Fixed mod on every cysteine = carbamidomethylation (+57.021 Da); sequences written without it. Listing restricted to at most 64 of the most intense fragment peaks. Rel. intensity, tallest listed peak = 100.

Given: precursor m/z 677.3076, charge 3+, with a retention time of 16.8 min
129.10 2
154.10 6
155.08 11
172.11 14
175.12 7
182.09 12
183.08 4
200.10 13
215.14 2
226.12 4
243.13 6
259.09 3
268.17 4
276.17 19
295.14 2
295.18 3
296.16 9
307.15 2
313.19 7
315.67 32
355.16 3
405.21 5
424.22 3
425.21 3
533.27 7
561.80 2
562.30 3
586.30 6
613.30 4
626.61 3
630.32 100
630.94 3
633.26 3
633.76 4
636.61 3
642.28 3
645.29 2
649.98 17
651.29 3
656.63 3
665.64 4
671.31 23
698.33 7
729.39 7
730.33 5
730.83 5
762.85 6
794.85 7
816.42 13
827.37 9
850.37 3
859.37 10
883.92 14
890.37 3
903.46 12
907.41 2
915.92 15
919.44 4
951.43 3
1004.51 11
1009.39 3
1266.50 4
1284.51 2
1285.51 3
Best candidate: QALEEGM[+15.9949]TQTSSVPQETR, carrying a sodium ion in place of a proton (+21.982 Da) at an undetermined site (90%)
From protein: Histone-lysine N-methyltransferase SETD5 (SETD5, Q9C0A6) | Protein positions: 787-804
Peak assignments:
mz,ion
172.11,a2+
175.12,y1+
182.09,b2-H2O+
183.08,b2-NH3+
200.10,b2+
215.14,int LE-CO
226.12,int PQ
243.13,int LE
276.17,y2+
295.18,b3-H2O+
296.16,b3-NH3+
307.15,y5-NH3++
313.19,b3+
315.67,y5++
355.16,int PQE
405.21,y3+
424.22,b4-H2O+
425.21,b4-NH3+
533.27,y4+
613.30,y5-NH3+
630.32,y5+
671.31,prec-H2O+++
729.39,y6+
762.85,y14-CH4SO++
794.85,y14++
816.42,y7+
827.37,y15-CH4SO++
850.37,y15-H2O++
859.37,y15++
883.92,y16-CH4SO++
903.46,y8+
907.41,y16-NH3++
915.92,y16++
919.44,y17-CH4SO++
951.43,y17++
1004.51,y9+
1009.39,b9-NH3+
1284.51,b12-NH3+
1285.51,b12-NH3+ 13C

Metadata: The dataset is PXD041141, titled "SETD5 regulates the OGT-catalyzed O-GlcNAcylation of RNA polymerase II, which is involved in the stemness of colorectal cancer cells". Taxon: Homo sapiens. The sample: strain: HEK293T; material: cells, anti-FLAG immunoprecipitate (SETD5 gel band); genotype: Flag-SETD5 and OGT overexpression; treatment: Thiamet-G (OGA inhibitor); extract: anti-FLAG immunoprecipitation, in-gel tryptic digest. Protein digestion was performed with trypsin. Instrument: Orbitrap Fusion Lumos (fragmentation by HCD).